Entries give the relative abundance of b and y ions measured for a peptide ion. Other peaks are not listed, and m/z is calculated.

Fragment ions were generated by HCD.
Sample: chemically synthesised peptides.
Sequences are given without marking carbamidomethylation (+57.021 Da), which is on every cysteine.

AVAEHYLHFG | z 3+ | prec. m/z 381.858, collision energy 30
mz:171.113 ab:37 (b2)
mz:223.108 ab:100 (y2)
mz:360.167 ab:52 (y3)
mz:387.190 ab:81 (y6++)
mz:451.711 ab:10 (y7++)
mz:473.251 ab:15 (y4)
mz:487.230 ab:41 (y8++)
mz:536.764 ab:5 (y9++)
mz:636.314 ab:28 (y5)
mz:773.373 ab:24 (y6)
mz:902.416 ab:7 (y7)

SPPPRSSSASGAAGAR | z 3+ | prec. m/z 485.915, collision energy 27
mz:185.092 ab:9 (b2)
mz:303.178 ab:2 (y3)
mz:374.215 ab:3 (y4)
mz:434.220 ab:1 (b9++)
mz:445.252 ab:2 (y5)
mz:502.273 ab:4 (y6)
mz:587.800 ab:10 (y13++)
mz:589.305 ab:3 (y7)
mz:636.326 ab:100 (y14++)
mz:684.853 ab:1 (y15++)
mz:867.432 ab:1 (b9)

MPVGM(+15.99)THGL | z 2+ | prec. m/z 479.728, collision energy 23
mz:189.123 ab:3 (y2)
mz:229.101 ab:9 (b2)
mz:326.182 ab:2 (y3)
mz:328.169 ab:15 (b3)
mz:365.681 ab:7 (y7++)
mz:385.670 ab:8 (b7++)
mz:414.208 ab:100 (y8++)
mz:427.230 ab:2 (y4)
mz:574.265 ab:2 (y5)
mz:631.287 ab:25 (y6)
mz:730.355 ab:28 (y7)
mz:770.332 ab:2 (b7)
mz:827.408 ab:44 (y8)

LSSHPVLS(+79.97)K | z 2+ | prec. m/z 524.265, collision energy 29
mz:147.113 ab:67 (y1)
mz:201.123 ab:100 (b2)
mz:425.214 ab:85 (b4)
mz:621.336 ab:44 (b6)
mz:623.316 ab:24 (y5)
mz:734.420 ab:43 (b7)

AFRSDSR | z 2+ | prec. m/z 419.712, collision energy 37
mz:175.119 ab:46 (y1)
mz:219.113 ab:11 (b2)
mz:262.151 ab:100 (y2)
mz:310.659 ab:2 (y5++)
mz:375.214 ab:9 (b3)
mz:377.178 ab:2 (y3)
mz:462.246 ab:2 (b4)
mz:464.210 ab:14 (y4)
mz:577.273 ab:43 (b5)

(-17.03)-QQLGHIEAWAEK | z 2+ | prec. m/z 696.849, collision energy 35
mz:147.113 ab:52 (y1)
mz:240.098 ab:23 (b2)
mz:276.155 ab:31 (y2)
mz:347.193 ab:43 (y3)
mz:353.182 ab:11 (b3)
mz:410.203 ab:3 (b4)
mz:492.251 ab:25 (y8++)
mz:520.762 ab:15 (y9++)
mz:523.756 ab:3 (b9++)
mz:533.272 ab:22 (y4)
mz:547.262 ab:100 (b5)
mz:577.304 ab:11 (y10++)
mz:604.309 ab:24 (y5)
mz:660.346 ab:46 (b6)
mz:733.352 ab:34 (y6)
mz:789.389 ab:60 (b7)
mz:846.436 ab:41 (y7)
mz:860.426 ab:78 (b8)
mz:983.495 ab:10 (y8)
mz:1040.516 ab:16 (y9)
mz:1046.505 ab:20 (b9)
mz:1117.542 ab:21 (b10)
mz:1153.600 ab:3 (y10)
mz:1246.585 ab:11 (b11)

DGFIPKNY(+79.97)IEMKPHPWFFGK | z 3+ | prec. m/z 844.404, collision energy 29
mz:147.113 ab:10 (y1)
mz:173.056 ab:3 (b2)
mz:204.134 ab:22 (y2)
mz:320.124 ab:100 (b3)
mz:351.203 ab:16 (y3)
mz:433.208 ab:10 (b4)
mz:459.735 ab:4 (y7++)
mz:498.271 ab:12 (y4)
mz:508.261 ab:12 (y8++)
mz:572.309 ab:8 (y9++)
mz:637.829 ab:5 (y10++)
mz:781.403 ab:53 (y6)
mz:875.905 ab:21 (b14++)
mz:918.462 ab:6 (y7)
mz:937.428 ab:11 (y14++)
mz:1015.515 ab:52 (y8)
mz:1050.002 ab:88 (y16++)
mz:1106.544 ab:6 (y17++)
mz:1128.513 ab:5 (b9)
mz:1143.610 ab:7 (y9)
mz:1257.555 ab:5 (b10)
mz:1388.596 ab:7 (b11)

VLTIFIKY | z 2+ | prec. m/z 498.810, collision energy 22
mz:182.081 ab:12 (y1)
mz:213.160 ab:46 (b2)
mz:310.176 ab:10 (y2)
mz:314.207 ab:11 (b3)
mz:392.734 ab:5 (y6++)
mz:423.260 ab:4 (y3)
mz:427.292 ab:2 (b4)
mz:449.276 ab:2 (y7++)
mz:570.329 ab:21 (y4)
mz:574.360 ab:4 (b5)
mz:683.413 ab:15 (y5)
mz:687.444 ab:4 (b6)
mz:784.460 ab:100 (y6)
mz:815.539 ab:2 (b7)
mz:897.544 ab:11 (y7)

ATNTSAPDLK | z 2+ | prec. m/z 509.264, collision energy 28
mz:147.113 ab:20 (y1)
mz:173.092 ab:41 (b2)
mz:260.197 ab:56 (y2)
mz:287.135 ab:7 (b3)
mz:366.200 ab:3 (y7++)
mz:375.224 ab:3 (y3)
mz:388.183 ab:11 (b4)
mz:423.222 ab:5 (y8++)
mz:472.277 ab:56 (y4)
mz:473.746 ab:4 (y9++)
mz:543.314 ab:44 (y5)
mz:630.346 ab:97 (y6)
mz:731.393 ab:73 (y7)
mz:845.436 ab:100 (y8)
mz:871.416 ab:3 (b9)
mz:946.484 ab:5 (y9)